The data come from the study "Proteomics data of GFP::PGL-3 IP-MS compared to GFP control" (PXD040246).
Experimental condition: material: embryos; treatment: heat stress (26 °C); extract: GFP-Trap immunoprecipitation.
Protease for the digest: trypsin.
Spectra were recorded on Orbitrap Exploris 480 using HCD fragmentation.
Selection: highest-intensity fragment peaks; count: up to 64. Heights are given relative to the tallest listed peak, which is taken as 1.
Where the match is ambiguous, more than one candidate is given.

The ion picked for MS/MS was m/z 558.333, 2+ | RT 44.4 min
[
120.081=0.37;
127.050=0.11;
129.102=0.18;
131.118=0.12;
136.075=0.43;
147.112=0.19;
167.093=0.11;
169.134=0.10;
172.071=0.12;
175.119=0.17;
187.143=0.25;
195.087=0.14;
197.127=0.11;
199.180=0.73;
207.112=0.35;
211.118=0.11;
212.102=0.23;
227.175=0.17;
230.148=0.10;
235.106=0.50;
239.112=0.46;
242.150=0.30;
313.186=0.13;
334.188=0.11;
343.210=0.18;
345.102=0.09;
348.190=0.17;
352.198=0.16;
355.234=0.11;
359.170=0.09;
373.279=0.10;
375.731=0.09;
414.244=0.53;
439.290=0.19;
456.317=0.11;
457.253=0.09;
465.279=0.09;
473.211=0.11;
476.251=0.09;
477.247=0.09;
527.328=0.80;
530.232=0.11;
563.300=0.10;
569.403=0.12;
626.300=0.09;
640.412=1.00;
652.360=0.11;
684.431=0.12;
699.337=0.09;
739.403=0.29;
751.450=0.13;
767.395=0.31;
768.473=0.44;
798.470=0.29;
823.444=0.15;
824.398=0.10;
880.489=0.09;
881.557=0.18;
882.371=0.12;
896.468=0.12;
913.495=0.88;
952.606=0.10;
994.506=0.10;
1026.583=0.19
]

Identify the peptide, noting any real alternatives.
YALQLIAPAR - 99%

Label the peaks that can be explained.
y6 640.41
y5 527.33
y4 414.24
b2 235.11
y7 768.47
imm. Y 136.08
a2 207.11
y8 881.56
y3 343.21
y1 175.12
b3 348.19
int(ALQ) 313.19
y7-NH3 751.45
int(LQL) 355.23
y9 952.61
b4 476.25

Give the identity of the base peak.
m/z 640.412 is y6: the last 6 residues (LIAPAR), charge 1+.

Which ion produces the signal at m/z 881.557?
Assignment for m/z 881.557: y8, i.e. the last 8 residues (LQLIAPAR), charge 1+.